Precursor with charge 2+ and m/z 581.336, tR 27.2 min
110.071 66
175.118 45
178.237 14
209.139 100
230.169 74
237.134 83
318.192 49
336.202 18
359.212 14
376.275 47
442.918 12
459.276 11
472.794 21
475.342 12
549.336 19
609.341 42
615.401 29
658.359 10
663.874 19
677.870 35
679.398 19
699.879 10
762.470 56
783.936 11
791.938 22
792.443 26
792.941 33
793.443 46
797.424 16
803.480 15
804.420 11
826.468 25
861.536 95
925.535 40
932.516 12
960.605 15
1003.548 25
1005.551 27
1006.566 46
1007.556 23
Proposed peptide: HVVFGM(+15.99)VK(+229.16), near certain
PTMs: oxidation on M6 and a TMT 6/10/11-plex tag on K8
Residues whose order the peaks leave open: H1-V2, G5-M6
Peak annotations:
376.275 → y1
475.342 → y2
679.398 → y4
826.468 → y5
925.535 → y6
237.134 → b2
336.202 → b3
615.401 → y4-CH4SO
762.470 → y5-CH4SO
861.536 → y6-CH4SO
960.605 → y7-CH4SO
318.192 → b3-H2O
209.139 → a2
549.336 → prec-CH4SO++
110.071 → imm. H
230.169 → whole tag

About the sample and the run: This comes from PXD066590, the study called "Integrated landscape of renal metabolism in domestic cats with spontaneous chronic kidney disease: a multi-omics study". Species of origin: Felis catus. Recorded for this sample: material: kidney cortex. Cleaved with trypsin. Acquisition was done on Orbitrap Fusion Lumos.